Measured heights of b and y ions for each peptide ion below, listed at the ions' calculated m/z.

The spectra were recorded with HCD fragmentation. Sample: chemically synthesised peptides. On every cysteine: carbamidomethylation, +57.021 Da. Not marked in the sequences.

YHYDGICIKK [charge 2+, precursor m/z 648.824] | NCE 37
m_z:147.11, relInt:9, annotation:y1; m_z:275.21, relInt:18, annotation:y2; m_z:301.13, relInt:100, annotation:b2; m_z:388.29, relInt:5, annotation:y3; m_z:464.19, relInt:13, annotation:b3; m_z:548.32, relInt:12, annotation:y4;
m_z:567.29, relInt:15, annotation:y9²⁺; m_z:579.22, relInt:3, annotation:b4; m_z:636.24, relInt:5, annotation:b5; m_z:661.41, relInt:1, annotation:y5; m_z:718.43, relInt:12, annotation:y6; m_z:749.33, relInt:9, annotation:b6;
m_z:833.45, relInt:10, annotation:y7; m_z:909.36, relInt:5, annotation:b7; m_z:996.52, relInt:25, annotation:y8

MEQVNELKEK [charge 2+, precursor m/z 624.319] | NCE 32
m_z:147.11, relInt:27, annotation:y1; m_z:261.09, relInt:71, annotation:b2; m_z:276.16, relInt:29, annotation:y2; m_z:380.71, relInt:2, annotation:y6²⁺; m_z:389.15, relInt:85, annotation:b3; m_z:404.25, relInt:46, annotation:y3;
m_z:430.25, relInt:2, annotation:y7²⁺; m_z:488.22, relInt:16, annotation:b4; m_z:494.28, relInt:34, annotation:y8²⁺; m_z:517.33, relInt:28, annotation:y4; m_z:558.80, relInt:24, annotation:y9²⁺; m_z:602.26, relInt:2, annotation:b5;
m_z:646.38, relInt:18, annotation:y5; m_z:731.30, relInt:10, annotation:b6; m_z:760.42, relInt:100, annotation:y6; m_z:844.39, relInt:6, annotation:b7; m_z:859.49, relInt:76, annotation:y7; m_z:987.55, relInt:70, annotation:y8;
m_z:1101.52, relInt:11, annotation:b9; m_z:1116.59, relInt:31, annotation:y9

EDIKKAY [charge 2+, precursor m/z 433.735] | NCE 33
m_z:182.08, relInt:100, annotation:y1; m_z:245.08, relInt:40, annotation:b2; m_z:253.12, relInt:20, annotation:y2; m_z:311.70, relInt:53, annotation:y5²⁺; m_z:343.20, relInt:20, annotation:b6²⁺; m_z:369.21, relInt:23, annotation:y6²⁺;
m_z:381.21, relInt:69, annotation:y3; m_z:509.31, relInt:95, annotation:y4; m_z:622.39, relInt:18, annotation:y5; m_z:685.39, relInt:45, annotation:b6

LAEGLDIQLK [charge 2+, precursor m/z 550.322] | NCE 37
m_z:147.11, relInt:29, annotation:y1; m_z:185.13, relInt:100, annotation:b2; m_z:260.20, relInt:31, annotation:y2; m_z:314.17, relInt:5, annotation:b3; m_z:365.23, relInt:5, annotation:y6²⁺; m_z:388.26, relInt:43, annotation:y3;
m_z:501.34, relInt:51, annotation:y4; m_z:616.37, relInt:48, annotation:y5; m_z:729.45, relInt:13, annotation:y6; m_z:786.47, relInt:61, annotation:y7; m_z:840.45, relInt:6, annotation:b8; m_z:915.51, relInt:45, annotation:y8;
m_z:986.55, relInt:42, annotation:y9

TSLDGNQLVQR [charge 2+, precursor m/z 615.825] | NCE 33
m_z:175.12, relInt:23, annotation:y1; m_z:189.09, relInt:39, annotation:b2; m_z:302.17, relInt:2, annotation:b3; m_z:303.18, relInt:34, annotation:y2; m_z:402.25, relInt:35, annotation:y3; m_z:417.20, relInt:6, annotation:b4;
m_z:465.24, relInt:2, annotation:y8²⁺; m_z:515.33, relInt:30, annotation:y4; m_z:521.79, relInt:5, annotation:y9²⁺; m_z:588.26, relInt:1, annotation:b6; m_z:643.39, relInt:23, annotation:y5; m_z:716.32, relInt:2, annotation:b7;
m_z:757.43, relInt:16, annotation:y6; m_z:814.45, relInt:71, annotation:y7; m_z:929.48, relInt:100, annotation:y8; m_z:1042.56, relInt:28, annotation:y9; m_z:1129.60, relInt:4, annotation:y10

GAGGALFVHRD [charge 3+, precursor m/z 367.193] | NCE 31
m_z:129.07, relInt:28, annotation:b2; m_z:186.09, relInt:30, annotation:b3; m_z:214.11, relInt:5, annotation:y3²⁺; m_z:263.64, relInt:5, annotation:y4²⁺; m_z:290.15, relInt:14, annotation:y2; m_z:337.17, relInt:14, annotation:y5²⁺;
m_z:393.72, relInt:10, annotation:y6²⁺; m_z:427.20, relInt:51, annotation:y3; m_z:429.24, relInt:3, annotation:y7²⁺; m_z:457.75, relInt:2, annotation:y8²⁺; m_z:486.26, relInt:5, annotation:y9²⁺; m_z:526.27, relInt:67, annotation:y4;
m_z:673.34, relInt:100, annotation:y5; m_z:786.43, relInt:19, annotation:y6; m_z:857.46, relInt:3, annotation:y7

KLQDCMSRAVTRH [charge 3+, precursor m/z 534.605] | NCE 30
m_z:156.08, relInt:40, annotation:y1; m_z:242.19, relInt:6, annotation:b2; m_z:413.74, relInt:4, annotation:y7²⁺; m_z:479.26, relInt:2, annotation:y8²⁺; m_z:485.27, relInt:12, annotation:b4; m_z:510.24, relInt:2, annotation:b8²⁺;
m_z:512.29, relInt:12, annotation:y4; m_z:559.27, relInt:34, annotation:y9²⁺; m_z:583.33, relInt:4, annotation:y5; m_z:616.78, relInt:24, annotation:y10²⁺; m_z:680.81, relInt:100, annotation:y11²⁺; m_z:723.87, relInt:10, annotation:b12²⁺;
m_z:737.36, relInt:100, annotation:y12²⁺; m_z:826.46, relInt:4, annotation:y7

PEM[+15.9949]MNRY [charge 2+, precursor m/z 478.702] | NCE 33
m_z:182.08, relInt:13, annotation:y1; m_z:227.10, relInt:83, annotation:b2; m_z:338.18, relInt:11, annotation:y2; m_z:374.14, relInt:11, annotation:b3; m_z:388.16, relInt:7, annotation:b6²⁺; m_z:452.23, relInt:28, annotation:y3;
m_z:583.27, relInt:46, annotation:y4; m_z:730.30, relInt:80, annotation:y5; m_z:859.34, relInt:100, annotation:y6

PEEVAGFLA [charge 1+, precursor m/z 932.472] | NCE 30
m_z:203.14, relInt:4, annotation:y2; m_z:227.10, relInt:45, annotation:b2; m_z:356.15, relInt:100, annotation:b3; m_z:455.21, relInt:54, annotation:b4; m_z:526.25, relInt:20, annotation:b5; m_z:583.27, relInt:15, annotation:b6;
m_z:730.34, relInt:22, annotation:b7; m_z:843.42, relInt:5, annotation:b8

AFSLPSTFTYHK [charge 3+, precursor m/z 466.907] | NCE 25
m_z:147.11, relInt:2, annotation:y1; m_z:219.11, relInt:12, annotation:b2; m_z:284.17, relInt:2, annotation:y2; m_z:306.14, relInt:3, annotation:b3; m_z:348.18, relInt:1, annotation:y5²⁺; m_z:447.24, relInt:2, annotation:y3;
m_z:490.75, relInt:100, annotation:y8²⁺; m_z:547.29, relInt:6, annotation:y9²⁺; m_z:548.28, relInt:5, annotation:y4; m_z:590.80, relInt:10, annotation:y10²⁺; m_z:664.34, relInt:2, annotation:y11²⁺; m_z:695.35, relInt:5, annotation:y5;
m_z:796.40, relInt:5, annotation:y6; m_z:883.43, relInt:7, annotation:y7; m_z:980.48, relInt:26, annotation:y8

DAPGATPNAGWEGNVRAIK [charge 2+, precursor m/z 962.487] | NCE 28
m_z:147.11, relInt:3, annotation:y1; m_z:260.20, relInt:1, annotation:y2; m_z:331.23, relInt:2, annotation:y3; m_z:341.15, relInt:4, annotation:b4; m_z:412.18, relInt:6, annotation:b5; m_z:487.34, relInt:3, annotation:y4;
m_z:513.23, relInt:8, annotation:b6; m_z:706.38, relInt:31, annotation:y13²⁺; m_z:724.33, relInt:1, annotation:b8; m_z:756.90, relInt:13, annotation:y14²⁺; m_z:792.42, relInt:2, annotation:y15²⁺; m_z:795.36, relInt:1, annotation:b9;
m_z:820.93, relInt:3, annotation:y16²⁺; m_z:869.46, relInt:100, annotation:y17²⁺; m_z:886.51, relInt:6, annotation:y8; m_z:889.43, relInt:2, annotation:b18²⁺; m_z:904.97, relInt:21, annotation:y18²⁺; m_z:1072.59, relInt:5, annotation:y9;
m_z:1129.61, relInt:13, annotation:y10; m_z:1167.51, relInt:2, annotation:b12; m_z:1200.65, relInt:7, annotation:y11; m_z:1314.69, relInt:3, annotation:y12; m_z:1411.74, relInt:63, annotation:y13; m_z:1512.79, relInt:9, annotation:y14;
m_z:1640.85, relInt:3, annotation:y16

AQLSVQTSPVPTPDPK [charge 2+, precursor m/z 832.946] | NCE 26
m_z:147.11, relInt:2, annotation:y1; m_z:200.10, relInt:84, annotation:b2; m_z:244.17, relInt:67, annotation:y2; m_z:313.19, relInt:43, annotation:b3; m_z:400.22, relInt:23, annotation:b4; m_z:456.25, relInt:38, annotation:y4;
m_z:499.29, relInt:17, annotation:b5; m_z:557.29, relInt:5, annotation:y5; m_z:583.81, relInt:3, annotation:y11²⁺; m_z:627.35, relInt:15, annotation:b6; m_z:633.34, relInt:3, annotation:y12²⁺; m_z:654.35, relInt:100, annotation:y6;
m_z:728.39, relInt:14, annotation:b7; m_z:733.40, relInt:12, annotation:y14²⁺; m_z:753.41, relInt:4, annotation:y7; m_z:797.43, relInt:18, annotation:y15²⁺; m_z:815.43, relInt:23, annotation:b8; m_z:850.47, relInt:89, annotation:y8;
m_z:937.50, relInt:66, annotation:y9; m_z:1011.55, relInt:21, annotation:b10; m_z:1038.55, relInt:80, annotation:y10; m_z:1166.61, relInt:71, annotation:y11; m_z:1209.65, relInt:8, annotation:b12; m_z:1265.67, relInt:30, annotation:y12;
m_z:1352.71, relInt:41, annotation:y13; m_z:1421.73, relInt:11, annotation:b14; m_z:1465.79, relInt:15, annotation:y14

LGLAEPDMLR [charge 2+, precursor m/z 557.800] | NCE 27
m_z:171.11, relInt:11, annotation:b2; m_z:175.12, relInt:4, annotation:y1; m_z:284.20, relInt:26, annotation:b3; m_z:288.20, relInt:2, annotation:y2; m_z:316.17, relInt:4, annotation:y5²⁺; m_z:355.23, relInt:8, annotation:b4;
m_z:419.24, relInt:7, annotation:y3; m_z:472.75, relInt:5, annotation:y8²⁺; m_z:484.28, relInt:8, annotation:b5; m_z:501.26, relInt:1, annotation:y9²⁺; m_z:534.27, relInt:2, annotation:y4; m_z:631.32, relInt:100, annotation:y5;
m_z:760.37, relInt:39, annotation:y6; m_z:831.40, relInt:56, annotation:y7; m_z:944.49, relInt:6, annotation:y8; m_z:1001.51, relInt:18, annotation:y9

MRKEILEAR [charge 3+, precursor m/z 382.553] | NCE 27
m_z:175.12, relInt:13, annotation:y1; m_z:244.65, relInt:9, annotation:y4²⁺; m_z:246.16, relInt:50, annotation:y2; m_z:273.15, relInt:18, annotation:b4²⁺; m_z:288.15, relInt:5, annotation:b2; m_z:301.19, relInt:2, annotation:y5²⁺;
m_z:329.69, relInt:25, annotation:b5²⁺; m_z:375.20, relInt:100, annotation:y3; m_z:386.23, relInt:7, annotation:b6²⁺; m_z:416.24, relInt:15, annotation:b3; m_z:450.75, relInt:2, annotation:b7²⁺; m_z:488.28, relInt:85, annotation:y4;
m_z:507.81, relInt:7, annotation:y8²⁺; m_z:545.29, relInt:36, annotation:b4; m_z:601.37, relInt:14, annotation:y5; m_z:658.37, relInt:21, annotation:b5; m_z:730.41, relInt:2, annotation:y6; m_z:771.45, relInt:1, annotation:b6